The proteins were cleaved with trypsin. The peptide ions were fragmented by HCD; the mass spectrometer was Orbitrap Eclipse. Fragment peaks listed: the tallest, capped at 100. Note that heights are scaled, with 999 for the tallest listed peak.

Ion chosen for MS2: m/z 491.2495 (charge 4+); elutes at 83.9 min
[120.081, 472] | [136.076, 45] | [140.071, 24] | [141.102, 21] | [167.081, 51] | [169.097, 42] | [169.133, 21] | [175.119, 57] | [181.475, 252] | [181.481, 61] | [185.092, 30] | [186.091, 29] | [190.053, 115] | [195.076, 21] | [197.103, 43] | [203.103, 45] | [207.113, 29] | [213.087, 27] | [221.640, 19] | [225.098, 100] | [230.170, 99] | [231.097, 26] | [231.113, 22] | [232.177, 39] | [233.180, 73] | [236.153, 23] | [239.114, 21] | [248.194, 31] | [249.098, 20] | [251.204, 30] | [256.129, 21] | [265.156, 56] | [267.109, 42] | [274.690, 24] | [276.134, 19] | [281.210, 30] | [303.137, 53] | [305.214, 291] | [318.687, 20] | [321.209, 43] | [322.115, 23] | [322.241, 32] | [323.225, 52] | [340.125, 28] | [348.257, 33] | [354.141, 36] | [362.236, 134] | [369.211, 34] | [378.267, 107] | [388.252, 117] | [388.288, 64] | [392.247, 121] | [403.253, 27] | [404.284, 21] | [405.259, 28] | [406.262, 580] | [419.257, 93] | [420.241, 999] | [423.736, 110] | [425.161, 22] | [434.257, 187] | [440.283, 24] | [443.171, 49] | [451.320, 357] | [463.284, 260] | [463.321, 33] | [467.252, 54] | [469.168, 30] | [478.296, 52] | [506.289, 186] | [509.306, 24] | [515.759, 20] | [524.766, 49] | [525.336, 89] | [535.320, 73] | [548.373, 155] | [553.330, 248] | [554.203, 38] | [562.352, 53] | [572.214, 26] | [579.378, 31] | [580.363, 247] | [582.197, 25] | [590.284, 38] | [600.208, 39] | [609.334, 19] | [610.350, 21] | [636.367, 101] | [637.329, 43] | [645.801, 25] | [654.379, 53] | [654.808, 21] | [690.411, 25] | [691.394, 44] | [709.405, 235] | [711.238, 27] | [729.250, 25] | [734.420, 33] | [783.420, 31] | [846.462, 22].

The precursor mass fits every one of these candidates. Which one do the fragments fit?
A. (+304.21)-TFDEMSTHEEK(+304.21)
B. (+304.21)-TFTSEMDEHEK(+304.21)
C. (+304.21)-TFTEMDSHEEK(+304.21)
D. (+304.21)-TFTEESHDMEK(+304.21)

C, which is (+304.21)-TFTEMDSHEEK(+304.21). Matching the b and y ions to the spectrum gives 7 for A, 8 for B, 13 for C and 8 for D.

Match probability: 99%
Peak annotations: 406.262 b1, 120.081 Imm-F, 451.320 y1, 305.214 tag ion, 553.330 b2, 580.363 y2, 709.405 y3, 423.736 y4^2, 378.267 a1, 636.367 b3-H2O, 525.336 a2, 535.320 b2-H2O, 467.252 y5^2, 562.352 y2-H2O, 654.379 b3, 524.766 y6^2, 691.394 y3-H2O, 590.284 y7^2, 354.141 internal SHE, 783.420 b4, 469.168 internal DSHE, 340.125 internal DSH, 645.801 y8-H2O^2, 322.115 internal DSH-H2O, 846.462 y4, 654.808 y8^2, 515.759 y6-H2O^2